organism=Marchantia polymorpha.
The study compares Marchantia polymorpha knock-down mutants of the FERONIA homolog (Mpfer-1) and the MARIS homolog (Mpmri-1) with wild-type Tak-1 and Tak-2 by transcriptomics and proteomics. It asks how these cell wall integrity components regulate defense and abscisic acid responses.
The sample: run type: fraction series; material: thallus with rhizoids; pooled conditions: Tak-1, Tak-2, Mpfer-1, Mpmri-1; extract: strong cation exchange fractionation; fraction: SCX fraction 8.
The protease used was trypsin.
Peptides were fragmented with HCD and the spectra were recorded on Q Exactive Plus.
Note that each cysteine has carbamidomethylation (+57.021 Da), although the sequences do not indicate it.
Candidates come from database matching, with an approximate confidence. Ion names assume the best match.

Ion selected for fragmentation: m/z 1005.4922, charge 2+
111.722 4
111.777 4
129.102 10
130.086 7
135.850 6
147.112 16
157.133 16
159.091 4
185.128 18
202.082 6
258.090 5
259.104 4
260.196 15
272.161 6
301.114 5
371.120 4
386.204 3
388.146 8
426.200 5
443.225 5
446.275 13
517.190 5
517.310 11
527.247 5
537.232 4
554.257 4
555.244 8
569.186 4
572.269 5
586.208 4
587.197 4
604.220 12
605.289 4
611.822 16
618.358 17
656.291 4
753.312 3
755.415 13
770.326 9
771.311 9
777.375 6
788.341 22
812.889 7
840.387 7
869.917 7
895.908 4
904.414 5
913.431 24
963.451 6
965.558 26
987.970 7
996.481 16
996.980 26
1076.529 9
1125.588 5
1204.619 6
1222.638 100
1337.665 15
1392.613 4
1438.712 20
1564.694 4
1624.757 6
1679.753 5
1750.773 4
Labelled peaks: 147.112 = y1, 260.196 = y2, 446.275 = y3, 517.310 = y4, 618.358 = y5, 755.415 = y6, 965.558 = y8, 1125.588 = y9, 1222.638 = y10, 611.822 = y10^2, 1337.665 = y11, 1438.712 = y12, 1624.757 = y14, 812.889 = y14^2, 869.917 = y15^2, 913.431 = y16^2, 185.128 = b2, 272.161 = b3, 386.204 = b4, 443.225 = b5, 572.269 = b6, 788.341 = b8, 1392.613 = b13, 1564.694 = b15, 1750.773 = b16, 129.102 = y1-H2O, 130.086 = y1-NH3, 1204.619 = y10-H2O, 904.414 = y16-H2O^2, 426.200 = b5-NH3, 554.257 = b6-H2O, 555.244 = b6-NH3, 656.291 = b7-NH3, 770.326 = b8-H2O, 771.311 = b8-NH3, 157.133 = a2, 996.481 = precursor-H2O^2, 996.980 = precursor-NH3^2, 202.082 = int SN, 258.090 = int PC, 259.104 = int SNG, 301.114 = int NGE, 388.146 = int SNGE, 605.289 = int PCPLH, 159.091 = immonium W
Putative peptide: ALSNGETDPCPLHTAWLK
Assignment confidence: almost certain, 99%
Runners-up: n/a
Molecular formula: C88H136N24O28S | Theoretical neutral mass: 2008.9677 Da | Precursor error: +1.1 ppm | Bond coverage: 15 of 17 | Residues the ladder does not order: A1-L2, P11-L12